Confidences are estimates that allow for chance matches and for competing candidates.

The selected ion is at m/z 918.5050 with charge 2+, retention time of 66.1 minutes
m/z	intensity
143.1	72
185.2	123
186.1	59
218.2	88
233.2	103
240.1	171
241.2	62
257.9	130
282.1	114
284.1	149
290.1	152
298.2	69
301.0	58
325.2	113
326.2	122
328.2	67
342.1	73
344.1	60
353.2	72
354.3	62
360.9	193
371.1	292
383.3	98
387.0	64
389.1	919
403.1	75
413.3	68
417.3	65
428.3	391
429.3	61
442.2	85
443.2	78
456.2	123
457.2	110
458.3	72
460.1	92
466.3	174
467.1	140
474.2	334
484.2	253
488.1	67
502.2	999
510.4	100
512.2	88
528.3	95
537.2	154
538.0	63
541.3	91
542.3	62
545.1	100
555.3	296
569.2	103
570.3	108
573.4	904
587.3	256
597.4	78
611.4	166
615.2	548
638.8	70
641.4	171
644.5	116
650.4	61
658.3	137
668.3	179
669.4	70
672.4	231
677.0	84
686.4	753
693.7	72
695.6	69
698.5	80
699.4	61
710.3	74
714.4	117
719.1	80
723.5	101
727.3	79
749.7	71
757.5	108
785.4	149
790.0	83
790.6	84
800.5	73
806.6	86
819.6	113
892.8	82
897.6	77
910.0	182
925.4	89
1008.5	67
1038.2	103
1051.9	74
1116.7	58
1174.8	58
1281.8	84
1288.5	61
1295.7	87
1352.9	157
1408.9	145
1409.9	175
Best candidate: EQLIAFAEQHQIPIAK
Est. probability: 0.99
Other possibilities: none close
Monoisotopic mass: 1834.9941 Da | Matched intensity: 21% | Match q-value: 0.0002 | Observed mass: 1834.995 Da | Stretches of unproven order: E1-Q2, F6-Q9, H10-Q11, P13-I14, A15-K16
Labelled peaks: y2 = 218.2; b2-18 = 240.1; b2 = 257.9; b3-18 = 353.2; b3 = 371.1; y4 = 428.3; y4 iso1 = 429.3; a4 = 456.2; b4-18 = 466.3; b4 = 484.2; b5-18 = 537.2; y5 = 541.3; b5 = 555.3; y11^2 = 641.4; y12^2 = 677.0; y14^2 = 790.0; y7 = 806.6; y10-18 = 1116.7; y11 = 1281.8; b11 = 1295.7; y12 = 1352.9

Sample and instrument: The sample analysed here came from Methylorubrum extorquens PA1. The proteins underwent trypsin digestion. Instrument used: Orbitrap Fusion. Fragmentation used: HCD. The fragment scans are low resolution (about ±0.5 m/z).